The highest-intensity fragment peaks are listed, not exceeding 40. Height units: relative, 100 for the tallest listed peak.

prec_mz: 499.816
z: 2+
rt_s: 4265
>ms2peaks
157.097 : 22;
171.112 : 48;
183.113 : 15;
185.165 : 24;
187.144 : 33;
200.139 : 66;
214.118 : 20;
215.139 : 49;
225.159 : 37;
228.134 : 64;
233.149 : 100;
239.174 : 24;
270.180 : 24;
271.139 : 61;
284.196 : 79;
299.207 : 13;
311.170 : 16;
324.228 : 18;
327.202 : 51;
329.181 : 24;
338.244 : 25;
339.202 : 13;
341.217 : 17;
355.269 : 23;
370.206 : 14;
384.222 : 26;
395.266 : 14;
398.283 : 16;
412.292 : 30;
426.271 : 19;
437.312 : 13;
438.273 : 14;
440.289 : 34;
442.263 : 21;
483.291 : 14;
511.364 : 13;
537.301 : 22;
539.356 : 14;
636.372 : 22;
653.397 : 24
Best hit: LGLVGVNLTL (prob. 0.99)
PTMs: none | Matched intensity: 54% | Protein: ATP-citrate synthase (ACLY, P53396) | Neutral mass: 997.617 Da
Matched peaks: b2 at 171.112, y2-H2O at 215.139, y2 at 233.149, internal GLV at 270.180, internal GVN at 271.139, b3 at 284.196, internal NLT-H2O at 311.170, internal VNL at 327.202, internal NLT at 329.181, internal VGVN at 370.206, internal GVNL at 384.222, a5 at 412.292, b5 at 440.289, y4-H2O at 442.263, b6 at 539.356, b7-NH3 at 636.372, b7 at 653.397

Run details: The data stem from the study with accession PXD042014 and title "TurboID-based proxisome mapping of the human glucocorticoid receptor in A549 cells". The sample was obtained from Homo sapiens. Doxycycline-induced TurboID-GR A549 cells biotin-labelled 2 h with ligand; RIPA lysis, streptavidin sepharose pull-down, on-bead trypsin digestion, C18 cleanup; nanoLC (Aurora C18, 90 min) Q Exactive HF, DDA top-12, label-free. Enzyme: trypsin. Instrument: Q Exactive HF (fragmentation by HCD).